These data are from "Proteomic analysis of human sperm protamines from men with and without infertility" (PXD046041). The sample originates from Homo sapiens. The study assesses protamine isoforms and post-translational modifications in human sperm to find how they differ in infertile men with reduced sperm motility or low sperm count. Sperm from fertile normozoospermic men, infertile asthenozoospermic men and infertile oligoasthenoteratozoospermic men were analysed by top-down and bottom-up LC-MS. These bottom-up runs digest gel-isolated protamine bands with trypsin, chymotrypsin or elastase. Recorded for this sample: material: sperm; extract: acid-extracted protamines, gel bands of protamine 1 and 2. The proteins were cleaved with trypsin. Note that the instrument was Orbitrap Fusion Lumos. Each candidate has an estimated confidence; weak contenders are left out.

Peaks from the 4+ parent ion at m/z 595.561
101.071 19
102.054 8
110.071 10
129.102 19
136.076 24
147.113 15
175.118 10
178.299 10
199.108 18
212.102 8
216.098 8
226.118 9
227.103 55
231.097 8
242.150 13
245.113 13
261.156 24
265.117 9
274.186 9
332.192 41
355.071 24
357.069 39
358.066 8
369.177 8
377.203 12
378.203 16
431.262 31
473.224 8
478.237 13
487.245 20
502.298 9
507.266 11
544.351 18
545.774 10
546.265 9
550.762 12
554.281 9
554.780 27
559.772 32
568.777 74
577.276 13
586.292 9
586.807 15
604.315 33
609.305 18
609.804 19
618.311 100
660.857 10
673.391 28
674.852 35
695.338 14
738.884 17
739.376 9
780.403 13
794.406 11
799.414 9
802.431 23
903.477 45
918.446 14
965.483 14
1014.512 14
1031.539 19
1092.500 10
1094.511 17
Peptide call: GRKQGGSQSSYVLQTEELVANK (0.99)
Elemental formula: C100H167N31O36
Share of listed intensity explained: 60%
Backbone bonds with an ion: 13 of 21
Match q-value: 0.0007
Protein: Semenogelin-1 (SEMG1, P04279)
Species: Homo sapiens
Precursor neutral mass: 2378.215 Da
Stretches of unproven order: G1-Q8
Peak annotations: {"imm(Q)": 101.07, "imm(E)": 102.05, "y1-H2O": 129.10, "imm(Y)": 136.08, "y1": 147.11, "SQ internal": 216.10, "TE internal": 231.10, "LQ internal": 242.15, "y2": 261.16, "y3": 332.19, "y4": 431.26, "TEEL internal": 473.22, "b10-H2O(2+)": 478.24, "b10(2+)": 487.25, "y9-H2O(2+)": 507.27, "y5": 544.35, "b11-H2O(2+)": 559.77, "b11(2+)": 568.78, "b12-H2O(2+)": 609.31, "b12-NH3(2+)": 609.80, "b12(2+)": 618.31, "y6": 673.39, "b13(2+)": 674.85, "b14(2+)": 738.88, "b15-H2O(2+)": 780.40, "b8": 799.41, "y7": 802.43, "y8": 903.48, "b17(2+)": 918.45, "y9-NH3": 1014.51, "y9": 1031.54}